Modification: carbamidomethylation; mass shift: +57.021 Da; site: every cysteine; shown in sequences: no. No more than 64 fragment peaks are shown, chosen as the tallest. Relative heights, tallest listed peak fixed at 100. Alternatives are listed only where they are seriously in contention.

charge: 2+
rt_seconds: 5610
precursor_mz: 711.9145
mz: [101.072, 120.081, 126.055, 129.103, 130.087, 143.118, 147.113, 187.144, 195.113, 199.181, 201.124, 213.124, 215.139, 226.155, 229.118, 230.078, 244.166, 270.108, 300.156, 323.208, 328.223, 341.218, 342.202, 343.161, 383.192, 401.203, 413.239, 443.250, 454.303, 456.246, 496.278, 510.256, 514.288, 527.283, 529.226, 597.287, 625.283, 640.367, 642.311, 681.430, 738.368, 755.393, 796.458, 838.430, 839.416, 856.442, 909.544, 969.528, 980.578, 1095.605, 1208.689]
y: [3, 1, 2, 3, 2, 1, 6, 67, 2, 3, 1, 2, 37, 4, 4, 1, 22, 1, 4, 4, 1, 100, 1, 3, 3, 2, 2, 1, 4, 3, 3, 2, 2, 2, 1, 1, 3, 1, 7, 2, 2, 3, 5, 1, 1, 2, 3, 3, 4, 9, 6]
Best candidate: TLIDALDNIIPPK (99%)
Molecular formula: C65H111N15O20 | Theoretical neutral mass: 1421.8130 Da | Share of listed intensity explained: 89% | Backbone bonds with an ion: 11 of 12 | Neutral mass: 1421.814 Da
Fragment annotation: y3 (341.22); a2 (187.14); b2 (215.14); y2 (244.17); y10 (1095.61); y1 (147.11); y11 (1208.69); y7 (796.46); y4 (454.30); y9 (980.58); int(IDA) (300.16); int(ID) (229.12); y2-18 (226.16); y3-18 (323.21); y8 (909.54); y1-18 (129.10); b5-18 (496.28); b9 (969.53); int(LDN) (343.16); int(LDNI) (456.25); y1-17 (130.09); int(PP) (195.11); y6 (681.43); b5 (514.29); b8 (856.44); int(LIDA) (413.24); b4 (443.25); b8-18 (838.43); b8-17 (839.42); int(ID-28) (201.12); b3 (328.22); int(DN) (230.08); int(LID) (342.20)

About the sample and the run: Enzyme: trypsin. MS/MS acquired on Q Exactive.